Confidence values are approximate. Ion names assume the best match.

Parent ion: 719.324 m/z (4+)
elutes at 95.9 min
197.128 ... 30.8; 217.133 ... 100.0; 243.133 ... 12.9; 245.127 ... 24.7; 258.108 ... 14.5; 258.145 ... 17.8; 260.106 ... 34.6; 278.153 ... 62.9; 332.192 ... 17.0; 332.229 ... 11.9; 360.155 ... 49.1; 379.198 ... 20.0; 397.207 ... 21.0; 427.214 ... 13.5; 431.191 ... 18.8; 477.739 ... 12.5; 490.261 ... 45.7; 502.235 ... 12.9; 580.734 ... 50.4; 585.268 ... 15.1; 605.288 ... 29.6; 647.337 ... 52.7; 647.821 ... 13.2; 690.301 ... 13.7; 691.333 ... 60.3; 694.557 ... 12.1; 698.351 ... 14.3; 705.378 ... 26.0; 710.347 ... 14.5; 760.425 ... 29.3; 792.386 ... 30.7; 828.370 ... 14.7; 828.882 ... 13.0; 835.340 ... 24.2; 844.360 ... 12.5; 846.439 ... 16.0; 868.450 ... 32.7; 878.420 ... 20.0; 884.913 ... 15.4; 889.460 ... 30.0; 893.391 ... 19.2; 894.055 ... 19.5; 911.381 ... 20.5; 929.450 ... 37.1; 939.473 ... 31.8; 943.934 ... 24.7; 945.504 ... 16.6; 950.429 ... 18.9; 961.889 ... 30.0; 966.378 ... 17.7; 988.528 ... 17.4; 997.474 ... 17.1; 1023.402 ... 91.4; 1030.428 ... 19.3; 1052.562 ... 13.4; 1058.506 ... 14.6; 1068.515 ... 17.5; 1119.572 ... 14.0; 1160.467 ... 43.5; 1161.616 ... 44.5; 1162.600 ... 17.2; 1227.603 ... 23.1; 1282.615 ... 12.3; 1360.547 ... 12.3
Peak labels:
y3	332.192
y5	490.261
y6	605.288
y8	835.340
y9	966.378
y10	1023.402
y11	1160.467
y11++	580.734
y13	1360.547
y18++	911.381
y19++	961.889
y20++	1030.428
y25+++	844.360
y26+++	893.391
y27++++	694.557
b2	197.128
y2-NH3	258.145
b13-H2O++	647.821
internal DAA	258.108
internal PFD	360.155
internal PFDA	431.191
Peptide: VPFDAATLHTSTAMAAQ[Deamidated]HGMDDDGTGQK
Chance of being right: 80%

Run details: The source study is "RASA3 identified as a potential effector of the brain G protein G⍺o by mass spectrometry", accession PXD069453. Derived from Mus musculus. Experimental condition: material: whole brain lysate immunoprecipitate; treatment: anti-Gαo IP, GDP; dose: 100 µM nucleotide; extract: gel plug in-gel tryptic digest. Proteolytic enzyme: trypsin. The spectra were recorded on Q Exactive Plus.